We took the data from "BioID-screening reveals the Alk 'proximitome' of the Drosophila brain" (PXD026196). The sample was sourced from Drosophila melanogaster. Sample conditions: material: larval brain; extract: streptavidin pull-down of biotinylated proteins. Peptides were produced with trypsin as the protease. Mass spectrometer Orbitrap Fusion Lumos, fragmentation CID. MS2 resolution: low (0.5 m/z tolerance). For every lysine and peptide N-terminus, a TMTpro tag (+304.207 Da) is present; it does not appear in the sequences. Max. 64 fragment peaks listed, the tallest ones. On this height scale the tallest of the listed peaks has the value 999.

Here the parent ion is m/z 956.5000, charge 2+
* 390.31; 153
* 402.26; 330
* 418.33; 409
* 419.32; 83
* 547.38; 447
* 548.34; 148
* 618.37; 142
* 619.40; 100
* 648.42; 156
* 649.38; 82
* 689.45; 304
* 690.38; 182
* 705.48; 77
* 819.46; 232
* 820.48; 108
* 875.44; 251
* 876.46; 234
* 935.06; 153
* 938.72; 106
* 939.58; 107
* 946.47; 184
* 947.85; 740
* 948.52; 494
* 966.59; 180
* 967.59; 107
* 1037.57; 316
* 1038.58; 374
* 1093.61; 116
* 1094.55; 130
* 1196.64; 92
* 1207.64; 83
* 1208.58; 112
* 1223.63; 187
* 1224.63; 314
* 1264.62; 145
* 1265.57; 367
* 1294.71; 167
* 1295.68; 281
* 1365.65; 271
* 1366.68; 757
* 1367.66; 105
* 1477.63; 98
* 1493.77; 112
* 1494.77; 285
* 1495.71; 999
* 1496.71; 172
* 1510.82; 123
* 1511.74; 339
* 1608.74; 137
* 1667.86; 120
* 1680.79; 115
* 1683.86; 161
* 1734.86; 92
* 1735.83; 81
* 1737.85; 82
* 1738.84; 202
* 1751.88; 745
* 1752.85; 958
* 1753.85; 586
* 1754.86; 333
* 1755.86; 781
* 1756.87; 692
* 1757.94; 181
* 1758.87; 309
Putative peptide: LETGNFAWASEGVAR (near certain)
Calculated monoisotopic mass: 1910.9811 Da | Intensity explained: 36% | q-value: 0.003 | Protein's organism: Drosophila melanogaster | Neutral mass: 1910.985 Da | Order not shown by the fragments: S10-E11, G12-A14
Peak identities: [(390.31, "a1"), (402.26, "y4"), (418.33, "b1"), (419.32, "b1 isotope"), (547.38, "b2"), (548.34, "b2 isotope"), (618.37, "y6"), (648.42, "b3"), (649.38, "b3 isotope"), (689.45, "y7"), (705.48, "b4"), (819.46, "b5"), (820.48, "b5 isotope"), (875.44, "y8"), (946.47, "y9"), (947.85, "prec-H2O 2+"), (966.59, "b6"), (967.59, "b6 isotope"), (1037.57, "b7"), (1093.61, "y10"), (1207.64, "y11"), (1223.63, "b8"), (1264.62, "y12"), (1294.71, "b9"), (1365.65, "y13"), (1477.63, "y14-NH3"), (1493.77, "b11-NH3"), (1494.77, "y14"), (1510.82, "b11"), (1737.85, "b14")]